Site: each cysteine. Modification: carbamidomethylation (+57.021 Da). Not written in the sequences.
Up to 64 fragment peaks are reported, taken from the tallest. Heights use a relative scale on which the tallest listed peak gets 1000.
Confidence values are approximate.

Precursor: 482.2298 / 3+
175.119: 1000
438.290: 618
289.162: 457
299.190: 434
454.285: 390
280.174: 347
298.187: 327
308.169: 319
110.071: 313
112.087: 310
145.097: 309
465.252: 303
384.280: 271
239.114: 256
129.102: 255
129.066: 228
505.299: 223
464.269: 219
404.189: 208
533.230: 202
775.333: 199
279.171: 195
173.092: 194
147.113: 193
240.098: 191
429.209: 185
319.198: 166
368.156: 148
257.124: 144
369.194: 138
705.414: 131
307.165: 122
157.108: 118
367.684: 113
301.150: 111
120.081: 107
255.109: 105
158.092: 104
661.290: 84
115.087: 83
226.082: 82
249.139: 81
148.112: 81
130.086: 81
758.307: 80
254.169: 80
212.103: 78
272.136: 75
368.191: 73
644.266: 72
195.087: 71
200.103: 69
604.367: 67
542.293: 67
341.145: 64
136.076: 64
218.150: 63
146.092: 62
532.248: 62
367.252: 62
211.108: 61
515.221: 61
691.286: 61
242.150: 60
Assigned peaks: 175.12 y1, 289.16 y2, 404.19 y3, 533.23 y4, 661.29 y5, 775.33 y6, 173.09 b2, 301.15 b3, 429.21 b4, 542.29 b5, 157.11 y1-H2O, 158.09 y1-NH3, 272.14 y2-NH3, 515.22 y4-H2O, 644.27 y5-NH3, 758.31 y6-NH3, 145.10 a2, 112.09 imm(R-NH3)
Assignment: TAQQLQNQEDNR (secure, 99%)
Elemental formula: C56H93N21O24
Calculated monoisotopic mass: 1443.6702 Da
Precursor mass error: -1.8 ppm
Share of listed intensity explained: 33%
Bond coverage: 10 of 11
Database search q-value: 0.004
Measured neutral mass: 1443.668 Da
Order not fixed by the main ion series: T1-A2

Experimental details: Sample conditions: organism: Brassica napus; material: rapeseed protein isolate; extract: alkaline extraction, acid precipitation, soluble at pH 7.2, ultrafiltration 3 kDa. The proteins underwent trypsin digestion. Precursors were fragmented using HCD; instrument: Orbitrap Exploris 480.